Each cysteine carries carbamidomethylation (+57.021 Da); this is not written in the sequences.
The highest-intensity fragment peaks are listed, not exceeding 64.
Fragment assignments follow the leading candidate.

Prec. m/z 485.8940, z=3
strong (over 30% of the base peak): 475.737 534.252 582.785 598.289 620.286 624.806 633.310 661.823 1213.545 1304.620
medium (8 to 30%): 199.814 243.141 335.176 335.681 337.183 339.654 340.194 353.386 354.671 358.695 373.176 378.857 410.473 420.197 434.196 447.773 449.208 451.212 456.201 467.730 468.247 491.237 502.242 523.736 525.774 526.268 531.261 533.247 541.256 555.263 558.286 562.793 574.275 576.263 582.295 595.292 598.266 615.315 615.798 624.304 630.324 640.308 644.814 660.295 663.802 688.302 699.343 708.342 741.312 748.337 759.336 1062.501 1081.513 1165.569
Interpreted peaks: 1213.545 y(11), 243.141 b(2), 340.194 b(3), 468.247 b(4), 615.315 b(5), 358.695 b(6)++, 475.737 b(8)++, 582.785 b(10)++, 633.310 b(11)++, 661.823 b(12)++, 598.266 y(11)-H2O++, 598.289 b(5)-NH3, 699.343 b(6)-NH3, 574.275 b(10)-NH3++, 624.304 b(11)-H2O++, 624.806 b(11)-NH3++, 1304.620 b(12)-H2O, 449.208 int PHVD, 708.342 int PQFTPH
Leading candidate: NKPQFTPHVDTGD - firm, 99%
Elemental formula: C63H94N18O22
Explained intensity: 46%
Bonds covered: 9 of 12
Order not shown by the fragments: N1-K2, P7-H8, V9-D10

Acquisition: The digesting enzyme was trypsin.